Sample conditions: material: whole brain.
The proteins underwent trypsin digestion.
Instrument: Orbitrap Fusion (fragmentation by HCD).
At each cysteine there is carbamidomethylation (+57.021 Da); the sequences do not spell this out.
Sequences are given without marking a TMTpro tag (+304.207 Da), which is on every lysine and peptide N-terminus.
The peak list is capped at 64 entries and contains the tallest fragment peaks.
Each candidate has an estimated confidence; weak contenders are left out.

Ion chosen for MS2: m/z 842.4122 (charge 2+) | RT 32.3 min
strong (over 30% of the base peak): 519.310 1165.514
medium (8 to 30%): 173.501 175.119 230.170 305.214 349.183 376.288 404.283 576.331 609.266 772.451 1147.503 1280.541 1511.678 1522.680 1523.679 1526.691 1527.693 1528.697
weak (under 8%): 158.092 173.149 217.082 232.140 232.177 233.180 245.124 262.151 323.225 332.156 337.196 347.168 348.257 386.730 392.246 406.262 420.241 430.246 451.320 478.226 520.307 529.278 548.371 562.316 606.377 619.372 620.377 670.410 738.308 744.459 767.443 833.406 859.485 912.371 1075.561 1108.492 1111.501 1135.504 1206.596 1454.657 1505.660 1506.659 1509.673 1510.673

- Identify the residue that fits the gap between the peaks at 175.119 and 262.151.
  A difference of 87.032 is observed; it matches serine (S), residue mass 87.032.

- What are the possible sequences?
  VDGPVSSEMESSR
Confidence: 0.99
Other possibilities: nothing close

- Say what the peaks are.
  y11: 1165.514
b2: 519.310
b1: 404.283
whole tag: 305.214
y3: 349.183
a1: 376.288
y5: 609.266
y1: 175.119
y12: 1280.541
b5: 772.451
b3: 576.331
y11-H2O: 1147.503
y10: 1108.492
y8: 912.371
y1-NH3: 158.092
y2: 262.151
y4: 478.226
y3-NH3: 332.156
y2-NH3: 245.124
b8: 1075.561
y6: 738.308
b6: 859.485
a5: 744.459
b9: 1206.596
precursor-H2O^2: 833.406
SE internal: 217.082

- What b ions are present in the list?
  b1, b2, b3, b5, b6, b8 and b9.

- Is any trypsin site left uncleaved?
  There are none.